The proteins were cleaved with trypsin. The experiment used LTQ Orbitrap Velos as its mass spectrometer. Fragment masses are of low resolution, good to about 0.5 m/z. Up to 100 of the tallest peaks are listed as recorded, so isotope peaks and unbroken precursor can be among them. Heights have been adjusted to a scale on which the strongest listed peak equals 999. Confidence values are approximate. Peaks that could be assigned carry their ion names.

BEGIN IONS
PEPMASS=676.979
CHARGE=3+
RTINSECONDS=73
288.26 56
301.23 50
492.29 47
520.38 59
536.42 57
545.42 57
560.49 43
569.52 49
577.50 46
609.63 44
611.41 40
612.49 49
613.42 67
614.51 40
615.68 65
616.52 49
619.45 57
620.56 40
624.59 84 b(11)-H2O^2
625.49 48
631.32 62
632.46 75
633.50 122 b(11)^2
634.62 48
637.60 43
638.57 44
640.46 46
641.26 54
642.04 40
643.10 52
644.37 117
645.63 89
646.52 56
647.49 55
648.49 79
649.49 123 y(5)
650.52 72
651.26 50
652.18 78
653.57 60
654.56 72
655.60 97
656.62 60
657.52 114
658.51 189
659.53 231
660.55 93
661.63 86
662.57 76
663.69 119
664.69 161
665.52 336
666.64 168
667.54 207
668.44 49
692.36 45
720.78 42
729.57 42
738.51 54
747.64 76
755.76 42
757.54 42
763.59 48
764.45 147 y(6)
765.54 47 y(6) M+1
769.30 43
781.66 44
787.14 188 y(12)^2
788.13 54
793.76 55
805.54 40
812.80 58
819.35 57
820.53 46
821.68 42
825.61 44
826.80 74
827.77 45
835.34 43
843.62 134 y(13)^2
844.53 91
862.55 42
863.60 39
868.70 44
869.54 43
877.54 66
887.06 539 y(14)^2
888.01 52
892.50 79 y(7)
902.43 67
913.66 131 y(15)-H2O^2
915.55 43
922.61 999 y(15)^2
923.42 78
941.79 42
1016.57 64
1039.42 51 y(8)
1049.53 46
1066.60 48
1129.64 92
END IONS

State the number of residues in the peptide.
A total of 17 residues.

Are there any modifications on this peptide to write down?
None.

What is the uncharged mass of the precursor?
It comes to 2027.915 Da, via (m/z − 1.00728) × 3.

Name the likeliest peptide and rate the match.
{"GQASLDRFDFQDLMEEK": "near certain"}

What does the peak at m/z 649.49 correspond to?
For m/z 649.49, the assignment is y(5): the last 5 residues (LMEEK), charge 1+.

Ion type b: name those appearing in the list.
b11.